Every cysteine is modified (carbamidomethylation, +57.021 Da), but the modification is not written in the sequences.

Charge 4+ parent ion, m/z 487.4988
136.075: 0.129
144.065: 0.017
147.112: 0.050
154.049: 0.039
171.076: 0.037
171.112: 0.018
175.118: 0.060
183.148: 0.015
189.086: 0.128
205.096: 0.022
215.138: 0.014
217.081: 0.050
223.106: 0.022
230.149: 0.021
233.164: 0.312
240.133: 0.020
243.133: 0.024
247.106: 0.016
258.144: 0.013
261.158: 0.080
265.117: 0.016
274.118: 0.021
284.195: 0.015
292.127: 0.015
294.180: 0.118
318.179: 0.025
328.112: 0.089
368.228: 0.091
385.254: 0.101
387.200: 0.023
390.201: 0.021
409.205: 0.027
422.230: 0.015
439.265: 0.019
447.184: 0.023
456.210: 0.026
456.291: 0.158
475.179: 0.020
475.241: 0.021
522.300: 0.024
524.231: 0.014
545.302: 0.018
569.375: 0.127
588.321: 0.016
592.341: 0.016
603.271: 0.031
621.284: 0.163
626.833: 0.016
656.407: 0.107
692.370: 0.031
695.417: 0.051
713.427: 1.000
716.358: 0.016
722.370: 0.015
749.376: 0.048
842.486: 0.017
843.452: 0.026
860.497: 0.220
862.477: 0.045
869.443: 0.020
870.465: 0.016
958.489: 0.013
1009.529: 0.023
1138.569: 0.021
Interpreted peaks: imm Y (136.075), y1 (147.112), a2 (189.086), b2 (217.081), y2 (294.180), int PDD (328.112), int LEF (390.201), y3 (409.205), int PDDF (475.179), y4 (524.231), y5-H2O (603.271), y5 (621.284), y6 (749.376), y8 (1009.529), y9 (1138.569)
Proposed peptides:
- SEYSTKLEFIKPDDFK: 0.99
Precursor error: -0.6 ppm
Intensity explained: 23%
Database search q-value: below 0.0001
Measured neutral mass: 1945.966 Da
Likely also present: LFGSLAPLR/2 at m/z 487.29, with y1 (175.118), b2 (261.158), b3 (318.179), y3 (385.254), y4 (456.291), y5 (569.375), y6 (656.407), y7 (713.427), y8 (860.497)

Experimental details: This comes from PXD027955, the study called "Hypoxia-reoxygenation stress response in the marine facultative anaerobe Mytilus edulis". Sample species: Mytilus edulis. Recorded for this sample: material: digestive gland mitochondria; extract: phosphoprotein enrichment; treatment: hypoxia-reoxygenation (10 min anoxia, 15 min reoxygenation). Cleaved with trypsin. Source instrument: Q Exactive.